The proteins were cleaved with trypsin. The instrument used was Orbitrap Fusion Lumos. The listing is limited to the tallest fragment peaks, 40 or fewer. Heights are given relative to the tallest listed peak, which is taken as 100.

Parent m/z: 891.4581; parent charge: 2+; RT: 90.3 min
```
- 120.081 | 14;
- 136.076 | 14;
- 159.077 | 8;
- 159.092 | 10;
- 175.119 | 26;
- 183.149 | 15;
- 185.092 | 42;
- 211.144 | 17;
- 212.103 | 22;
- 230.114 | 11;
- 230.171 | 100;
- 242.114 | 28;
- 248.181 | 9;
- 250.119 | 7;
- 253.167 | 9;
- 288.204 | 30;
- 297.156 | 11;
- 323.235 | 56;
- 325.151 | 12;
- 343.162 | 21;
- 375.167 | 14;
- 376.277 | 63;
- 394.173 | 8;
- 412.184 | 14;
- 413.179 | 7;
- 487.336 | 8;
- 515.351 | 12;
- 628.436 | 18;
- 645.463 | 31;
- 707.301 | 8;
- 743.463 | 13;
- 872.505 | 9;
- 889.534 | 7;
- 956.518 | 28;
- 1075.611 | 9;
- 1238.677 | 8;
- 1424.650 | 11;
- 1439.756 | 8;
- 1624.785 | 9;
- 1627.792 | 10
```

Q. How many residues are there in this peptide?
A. The peptide has 13 residues.

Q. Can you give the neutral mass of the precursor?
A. 1780.902 Da, from (m/z − 1.00728) × 2.

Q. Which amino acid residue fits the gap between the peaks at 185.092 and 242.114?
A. gap=57.022; residue=glycine (G); residue mass=57.021

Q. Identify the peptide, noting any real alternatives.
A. [Acetyl]-AAGTSNYWEDLRK[TMT6plex]
Probability correct: 99%

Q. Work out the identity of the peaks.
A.
m/z 136.076: imm(Y)
m/z 159.077: int GT
m/z 159.092: imm(W)
m/z 185.092: b2
m/z 212.103: int AGT-18
m/z 230.114: int AGT
m/z 230.171: intact tag
m/z 242.114: b3
m/z 325.151: b4-18
m/z 343.162: b4
m/z 376.277: y1
m/z 412.184: b5-18
m/z 515.351: y2-17
m/z 628.436: y3-17
m/z 645.463: y3
m/z 707.301: b7
m/z 743.463: y4-17
m/z 872.505: y5-17
m/z 889.534: y5
m/z 1075.611: y6
m/z 1238.677: y7
m/z 1439.756: y9